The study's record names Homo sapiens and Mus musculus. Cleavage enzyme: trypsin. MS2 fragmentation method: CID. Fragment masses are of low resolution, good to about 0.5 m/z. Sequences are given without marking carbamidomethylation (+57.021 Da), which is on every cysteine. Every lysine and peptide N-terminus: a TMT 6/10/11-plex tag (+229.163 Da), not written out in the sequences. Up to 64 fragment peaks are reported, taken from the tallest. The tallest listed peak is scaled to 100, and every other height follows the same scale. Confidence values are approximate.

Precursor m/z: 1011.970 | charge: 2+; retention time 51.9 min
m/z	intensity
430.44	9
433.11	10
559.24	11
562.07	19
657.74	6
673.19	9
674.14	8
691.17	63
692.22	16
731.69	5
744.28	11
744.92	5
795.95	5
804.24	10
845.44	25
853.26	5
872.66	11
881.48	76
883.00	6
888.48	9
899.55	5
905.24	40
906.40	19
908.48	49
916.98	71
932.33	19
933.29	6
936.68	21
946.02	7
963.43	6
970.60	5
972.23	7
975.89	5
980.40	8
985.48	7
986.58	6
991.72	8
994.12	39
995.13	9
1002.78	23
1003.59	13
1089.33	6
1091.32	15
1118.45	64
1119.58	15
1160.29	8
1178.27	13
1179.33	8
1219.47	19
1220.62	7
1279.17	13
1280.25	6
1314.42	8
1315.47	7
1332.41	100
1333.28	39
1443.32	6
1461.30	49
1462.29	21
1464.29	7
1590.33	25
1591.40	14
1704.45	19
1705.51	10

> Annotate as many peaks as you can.
1332.41 b11, 1118.45 b9, 691.17 y7, 1461.30 b12, 905.24 y9, 1333.28 b11 M+1, 845.44 b6, 1002.78 precursor-H2O(2+), 1462.29 b12 M+1, 932.33 b7, 1219.47 b10, 562.07 y6, 906.40 y9 M+1, 1704.45 b14, 692.22 y7 M+1, 1091.32 y11, 1119.58 b9 M+1, 1279.17 y13, 1178.27 y12, 559.24 b3, 744.28 b5, 1705.51 b14 M+1, 433.11 y5, 804.24 y8, 673.19 b4, 1160.29 y12-H2O, 1314.42 b11-H2O, 1179.33 y12 M+1, 1464.29 y15, 1220.62 b10 M+1, 972.23 b8-NH3, 933.29 b7 M+1, 1280.25 y13 M+1

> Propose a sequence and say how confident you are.
TVENATSGETLEENGAGD
Match probability: 99%
Other possibilities: none close

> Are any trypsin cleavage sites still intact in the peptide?
None.

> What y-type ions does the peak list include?
y5, y6, y7, y8, y9, y11, y12, y13 and y15.

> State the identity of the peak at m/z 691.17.
The peak at m/z 691.17 comes from y7, that is, the last 7 residues (EENGAGD), charge 1+.

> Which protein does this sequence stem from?
Proliferation-associated protein 2G4 (Pa2g4, P50580, Mus musculus), residues 377 to 394.